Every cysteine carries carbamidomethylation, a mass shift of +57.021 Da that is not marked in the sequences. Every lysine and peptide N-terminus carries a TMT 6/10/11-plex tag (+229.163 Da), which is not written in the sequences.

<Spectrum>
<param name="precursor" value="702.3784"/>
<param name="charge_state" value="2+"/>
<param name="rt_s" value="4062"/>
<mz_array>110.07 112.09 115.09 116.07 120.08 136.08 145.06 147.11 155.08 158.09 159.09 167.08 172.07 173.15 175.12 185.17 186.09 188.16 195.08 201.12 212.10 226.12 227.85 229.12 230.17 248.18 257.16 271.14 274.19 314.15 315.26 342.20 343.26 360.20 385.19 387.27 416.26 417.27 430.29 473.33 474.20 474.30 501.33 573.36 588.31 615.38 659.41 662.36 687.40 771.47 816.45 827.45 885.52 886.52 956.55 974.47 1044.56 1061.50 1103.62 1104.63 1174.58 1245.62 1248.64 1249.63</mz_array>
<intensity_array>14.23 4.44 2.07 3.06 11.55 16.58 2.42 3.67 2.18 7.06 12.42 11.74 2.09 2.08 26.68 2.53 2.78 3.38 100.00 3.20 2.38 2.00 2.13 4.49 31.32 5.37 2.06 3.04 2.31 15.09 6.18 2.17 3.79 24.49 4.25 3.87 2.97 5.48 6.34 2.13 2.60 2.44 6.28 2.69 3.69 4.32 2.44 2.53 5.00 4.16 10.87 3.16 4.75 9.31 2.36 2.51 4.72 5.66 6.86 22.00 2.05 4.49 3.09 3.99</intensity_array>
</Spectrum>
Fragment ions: {"175.12": "y1 +R", "360.20": "y3 +QG", "588.31": "y5 +ID", "974.47": "y8 +AWE", "1061.50": "y9 +S", "343.26": "b1 +L", "430.29": "b2 +S", "501.33": "b3 +A", "687.40": "b4 +W", "816.45": "b5 +E", "1044.56": "b7 +ID", "158.09": "y1-NH3", "315.26": "a1", "473.33": "a3", "659.41": "a4", "474.20": "internal SAWE", "112.09": "imm(R-NH3)", "159.09": "imm(W)", "230.17": "whole tag"}
Best hit: LSAWEIDQGR
Assignment confidence: confident, 99%
Mods: only the fixed ones | Theoretical neutral mass: 1402.7408 Da | Mass error: +1.1 ppm | Share of listed intensity explained: 35% | Backbone bonds with an ion: 7 of 9 | Observed mass: 1402.742 Da | Residues the ladder does not order: I6-D7, Q8-G9

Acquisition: The specimen is from Drosophila melanogaster. Recorded for this sample: extract: iPOND streptavidin pull-down of EdU-labelled nascent chromatin; multiplexed conditions: EdU pulse and thymidine chase replicates. Cleavage enzyme: trypsin. Peptides were fragmented with HCD.